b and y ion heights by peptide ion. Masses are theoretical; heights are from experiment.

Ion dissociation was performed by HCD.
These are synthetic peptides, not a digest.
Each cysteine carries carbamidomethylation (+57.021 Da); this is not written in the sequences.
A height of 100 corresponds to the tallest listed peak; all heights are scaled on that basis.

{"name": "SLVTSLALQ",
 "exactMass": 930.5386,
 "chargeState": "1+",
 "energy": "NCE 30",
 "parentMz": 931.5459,
 "mz_values": [147.0764, 201.1234, 260.1605, 300.1918, 331.1976, 401.2395, 444.2816, 488.2715, 601.3555, 672.3926],
 "intensity_values": [58, 100, 66, 57, 17, 54, 23, 22, 38, 54],
 "annotation": ["y1", "b2", "y2", "b3", "y3", "b4", "y4", "b5", "b6", "b7"]}

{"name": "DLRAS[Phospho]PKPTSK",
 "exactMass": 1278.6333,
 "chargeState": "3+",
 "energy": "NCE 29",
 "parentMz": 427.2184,
 "mz_values": [147.1128, 216.6263, 229.1183, 234.1448, 329.2001, 335.1925, 385.2194, 432.2453, 456.2565, 526.2684, 560.3402, 567.2712, 848.4026],
 "intensity_values": [20, 17, 4, 21, 50, 13, 12, 100, 6, 23, 6, 3, 5],
 "annotation": ["y1", "y4 2+", "b2", "y2", "y6 2+", "y3", "b3", "y4", "b4", "y9 2+", "y5", "b10 2+", "b7"]}

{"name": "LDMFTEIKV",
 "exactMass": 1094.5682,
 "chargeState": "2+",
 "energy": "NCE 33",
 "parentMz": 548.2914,
 "mz_values": [118.0863, 229.1183, 246.1812, 359.2653, 360.1588, 488.3079, 589.3555, 736.4240, 737.3174, 867.4645, 982.4914],
 "intensity_values": [18, 100, 89, 47, 33, 16, 60, 60, 9, 71, 66],
 "annotation": ["y1", "b2", "y2", "y3", "b3", "y4", "y5", "y6", "b6", "y7", "y8"]}

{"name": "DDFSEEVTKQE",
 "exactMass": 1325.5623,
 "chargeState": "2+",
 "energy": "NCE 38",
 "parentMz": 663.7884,
 "mz_values": [148.0604, 231.0612, 276.1190, 378.1296, 404.2140, 465.1616, 505.2617, 594.2042, 604.3301, 723.2468, 733.3727, 862.4153, 949.4473],
 "intensity_values": [29, 100, 58, 33, 66, 13, 49, 5, 21, 8, 12, 7, 14],
 "annotation": ["y1", "b2", "y2", "b3", "y3", "b4", "y4", "b5", "y5", "b6", "y6", "y7", "y8"]}

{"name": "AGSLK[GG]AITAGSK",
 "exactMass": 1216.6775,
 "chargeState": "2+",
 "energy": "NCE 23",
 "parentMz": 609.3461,
 "mz_values": [129.0659, 147.1128, 216.0979, 234.1448, 291.1663, 329.1819, 362.2034, 445.2587, 463.2511, 501.8008, 545.3168, 571.3198, 573.8275, 576.3351, 642.3569, 647.3723, 755.4410, 856.4887, 889.5101, 927.5258, 984.5472, 1002.5942, 1071.5793, 1089.6262],
 "intensity_values": [1, 7, 11, 5, 20, 10, 23, 18, 53, 46, 80, 65, 26, 35, 24, 100, 36, 17, 73, 18, 4, 7, 9, 3],
 "annotation": ["b2", "y1", "b3", "y2", "y3", "b4", "y4", "y8 2+", "y5", "y9 2+", "y10 2+", "b5", "y11 2+", "y6", "b6", "y7", "b7", "b8", "y8", "b9", "b10", "y9", "b11", "y10"]}

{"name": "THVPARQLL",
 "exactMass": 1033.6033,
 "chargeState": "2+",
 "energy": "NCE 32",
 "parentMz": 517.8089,
 "mz_values": [239.1139, 338.1823, 452.2616, 467.2851, 600.3828, 697.4355, 796.5040],
 "intensity_values": [65, 34, 2, 3, 2, 100, 37],
 "annotation": ["b2", "b3", "b8 2+", "y8 2+", "y5", "y6", "y7"]}

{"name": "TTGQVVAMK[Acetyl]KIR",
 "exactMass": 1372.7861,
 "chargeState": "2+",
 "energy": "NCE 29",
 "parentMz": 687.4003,
 "mz_values": [175.1190, 203.1026, 388.1827, 487.2511, 493.8126, 557.8419, 636.8765, 717.4440, 788.4811, 887.5495, 986.6179, 1171.6980],
 "intensity_values": [5, 23, 38, 18, 4, 4, 12, 26, 70, 100, 45, 16],
 "annotation": ["y1", "b2", "b4", "b5", "y8 2+", "y9 2+", "y11 2+", "y5", "y6", "y7", "y8", "y10"]}

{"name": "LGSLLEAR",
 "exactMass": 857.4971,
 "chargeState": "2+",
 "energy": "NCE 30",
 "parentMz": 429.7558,
 "mz_values": [171.1128, 175.1190, 244.6450, 246.1561, 258.1448, 301.1870, 371.2289, 375.1987, 484.3130, 488.2827, 601.3668, 688.3988, 745.4203],
 "intensity_values": [29, 17, 2, 21, 16, 2, 3, 27, 1, 63, 25, 50, 100],
 "annotation": ["b2", "y1", "y4 2+", "y2", "b3", "y5 2+", "b4", "y3", "b5", "y4", "y5", "y6", "y7"]}

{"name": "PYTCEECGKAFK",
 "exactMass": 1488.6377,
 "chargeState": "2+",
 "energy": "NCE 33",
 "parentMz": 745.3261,
 "mz_values": [147.1128, 261.1234, 294.1812, 362.1711, 365.2183, 493.3133, 522.2017, 550.3348, 563.2206, 564.7443, 598.7392, 615.2681, 651.2443, 672.2734, 696.7997, 710.3654, 780.2869, 839.4080, 940.3175, 968.4506, 997.3390, 1125.4340, 1128.4812, 1196.4711, 1229.5289, 1343.5394, 1392.5923],
 "intensity_values": [21, 70, 30, 29, 27, 7, 8, 16, 2, 14, 9, 33, 8, 4, 25, 23, 8, 26, 4, 29, 4, 8, 47, 10, 100, 5, 25],
 "annotation": ["y1", "b2", "y2", "b3", "y3", "y4", "b4", "y5", "b9 2+", "y9 2+", "b10 2+", "y10 2+", "b5", "b11 2+", "y11 2+", "y6", "b6", "y7", "b7", "y8", "b8", "b9", "y9", "b10", "y10", "b11", "y11"]}